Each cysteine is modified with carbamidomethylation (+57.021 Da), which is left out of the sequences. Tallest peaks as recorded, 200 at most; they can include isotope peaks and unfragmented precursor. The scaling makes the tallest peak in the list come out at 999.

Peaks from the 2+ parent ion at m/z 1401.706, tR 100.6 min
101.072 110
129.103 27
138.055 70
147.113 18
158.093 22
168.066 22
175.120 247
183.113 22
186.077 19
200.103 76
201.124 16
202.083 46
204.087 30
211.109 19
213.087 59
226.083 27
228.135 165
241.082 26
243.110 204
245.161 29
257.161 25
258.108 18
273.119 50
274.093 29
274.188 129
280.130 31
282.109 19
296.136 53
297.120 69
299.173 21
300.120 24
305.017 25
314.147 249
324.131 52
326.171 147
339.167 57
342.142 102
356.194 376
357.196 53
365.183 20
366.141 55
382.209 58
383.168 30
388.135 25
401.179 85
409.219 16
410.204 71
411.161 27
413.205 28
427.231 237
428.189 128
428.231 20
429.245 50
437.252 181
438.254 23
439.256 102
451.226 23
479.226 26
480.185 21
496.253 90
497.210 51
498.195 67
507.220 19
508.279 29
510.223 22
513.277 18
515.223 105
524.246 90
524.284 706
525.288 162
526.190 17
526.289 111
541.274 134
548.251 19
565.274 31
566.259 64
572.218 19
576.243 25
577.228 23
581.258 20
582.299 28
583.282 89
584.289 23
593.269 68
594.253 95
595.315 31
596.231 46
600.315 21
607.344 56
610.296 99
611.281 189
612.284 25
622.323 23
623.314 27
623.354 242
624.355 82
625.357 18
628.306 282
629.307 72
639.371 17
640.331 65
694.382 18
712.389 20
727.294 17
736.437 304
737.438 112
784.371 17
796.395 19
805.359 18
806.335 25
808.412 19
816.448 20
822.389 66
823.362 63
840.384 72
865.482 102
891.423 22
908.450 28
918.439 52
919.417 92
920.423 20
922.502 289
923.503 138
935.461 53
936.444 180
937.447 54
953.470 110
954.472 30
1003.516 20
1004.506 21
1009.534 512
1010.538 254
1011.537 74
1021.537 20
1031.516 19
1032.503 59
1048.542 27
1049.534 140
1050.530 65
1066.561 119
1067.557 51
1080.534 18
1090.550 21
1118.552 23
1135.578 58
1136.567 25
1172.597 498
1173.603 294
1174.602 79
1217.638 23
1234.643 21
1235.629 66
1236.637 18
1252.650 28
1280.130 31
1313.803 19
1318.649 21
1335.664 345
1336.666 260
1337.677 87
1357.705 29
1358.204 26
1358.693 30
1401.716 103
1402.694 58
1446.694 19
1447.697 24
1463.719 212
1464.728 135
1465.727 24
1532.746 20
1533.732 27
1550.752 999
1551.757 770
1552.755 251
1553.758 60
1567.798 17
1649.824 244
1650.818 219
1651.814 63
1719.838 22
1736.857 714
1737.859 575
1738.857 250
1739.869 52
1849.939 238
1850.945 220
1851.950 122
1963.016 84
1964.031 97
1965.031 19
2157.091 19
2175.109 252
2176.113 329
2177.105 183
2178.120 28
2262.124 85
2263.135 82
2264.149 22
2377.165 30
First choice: INQANSPDLLSVSQYYSGELVSYVR, probability 0.99
Mods: none | Molecular formula: C124H192N32O42 | Monoisotopic mass: 2801.3872 Da | Intensity explained: 83% | Bonds covered: 22 of 24 | Protein: WASH complex subunit 5 (WASHC5, Q12768) | Measured neutral mass: 2801.397 Da
Assignments:
1550.752: y13
1551.757: y13 isotope
1736.857: y15
524.284: y4
1737.859: y15 isotope
1009.534: y9
1172.597: y10
356.194: b3
1335.664: y11
2176.113: y19 isotope
736.437: y6
1173.603: y10 isotope
922.502: y8
628.306: b6
1336.666: y11 isotope
1010.538: y9 isotope
2175.109: y19
1552.755: y13 2nd isotope
1738.857: y15 2nd isotope
314.147: internal NQA
175.120: y1
1649.824: y14
623.354: y5
1849.939: y16
427.231: b4
1850.945: y16 isotope
1650.818: y14 isotope
1463.719: y12
243.110: internal NQ
611.281: b6-NH3
2177.105: y19 2nd isotope
437.252: y3
936.444: b9-NH3
228.135: b2
525.288: y4 isotope
326.171: internal PDL
1049.534: b10-NH3
923.503: y8 isotope
1464.728: y12 isotope
541.274: b5
274.188: y2
428.189: internal NQAN
1851.950: y16 2nd isotope
1066.561: b10
737.438: y6 isotope
526.289: internal PDLLS
953.470: b9
101.072: imm(Q)
439.256: internal PDLL
865.482: y7
610.296: b6-H2O
1964.031: y17 isotope
524.246: b5-NH3
1337.677: y11 2nd isotope
2262.124: y20
401.179: internal QANS
1963.016: y17
2263.135: y20 isotope
624.355: y5 isotope
1174.602: y10 2nd isotope
200.103: internal QA
1011.537: y9 2nd isotope
629.307: b6 isotope
840.384: b8
410.204: b4-NH3
1235.629: b12-NH3
1050.530: b10-NH3 isotope
823.362: b8-NH3
1651.814: y14 2nd isotope
1553.758: y13 3rd isotope
213.087: internal PD
1135.578: b11-H2O
339.167: b3-NH3
937.447: b9-NH3 isotope
935.461: b9-H2O
357.196: b3 isotope
1739.869: y15 3rd isotope
1067.557: b10 isotope
273.119: internal ANS
202.083: internal NS
954.472: b9 isotope
413.205: internal SPDL
2178.120: y19 3rd isotope
1252.650: b12
1533.732: y13-NH3
1048.542: b10-H2O
612.284: b6-NH3 isotope
257.161: y2-NH3
1136.567: b11-NH3
1447.697: y12-NH3 isotope
1465.727: y12 2nd isotope
300.120: internal SPD
438.254: y3 isotope
183.113: internal LS-H2O
158.093: y1-NH3
1719.838: y15-NH3
2264.149: y20 2nd isotope
1234.643: b12-H2O
600.315: a6
1532.746: y13-H2O
428.231: b4 isotope
1965.031: y17 2nd isotope
211.109: b2-NH3
1446.694: y12-NH3
282.109: internal SPD-H2O
2157.091: y19-H2O
1236.637: b12-NH3 isotope
625.357: internal PDLLSV
513.277: a5
201.124: internal LS
409.219: b4-H2O

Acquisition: Derived from Homo sapiens. Sample details: material: kidney tissue; method: LC-MS/MS, Q Exactive HF. Protease for the digest: trypsin. Fragment ions were generated by HCD.